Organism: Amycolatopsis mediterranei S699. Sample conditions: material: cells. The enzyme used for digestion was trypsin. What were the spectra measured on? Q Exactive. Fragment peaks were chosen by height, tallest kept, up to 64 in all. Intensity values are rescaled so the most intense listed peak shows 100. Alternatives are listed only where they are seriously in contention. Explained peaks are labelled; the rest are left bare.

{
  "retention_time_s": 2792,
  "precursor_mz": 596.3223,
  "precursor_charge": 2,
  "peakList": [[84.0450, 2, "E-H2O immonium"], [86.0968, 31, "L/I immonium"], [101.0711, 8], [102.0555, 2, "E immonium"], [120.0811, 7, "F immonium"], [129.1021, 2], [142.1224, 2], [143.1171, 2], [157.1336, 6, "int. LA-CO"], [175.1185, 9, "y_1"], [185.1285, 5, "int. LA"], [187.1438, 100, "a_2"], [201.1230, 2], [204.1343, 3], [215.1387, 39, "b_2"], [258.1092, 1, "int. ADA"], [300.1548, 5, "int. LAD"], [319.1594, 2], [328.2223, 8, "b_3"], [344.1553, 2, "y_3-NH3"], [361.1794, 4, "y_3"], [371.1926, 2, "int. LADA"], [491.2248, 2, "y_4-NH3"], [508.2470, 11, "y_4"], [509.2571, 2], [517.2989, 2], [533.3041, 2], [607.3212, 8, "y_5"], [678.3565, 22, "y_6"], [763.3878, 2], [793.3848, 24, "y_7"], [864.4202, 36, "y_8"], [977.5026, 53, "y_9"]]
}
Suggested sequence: TILADAVFGER (prob. 0.99)
Mods: none; Calculated monoisotopic mass: 1190.6295 Da; Precursor error: +0.4 ppm; Bonds covered: 8 of 10; Observed mass: 1190.630 Da; Order not fixed by the main ion series: T1-I2, G9-E10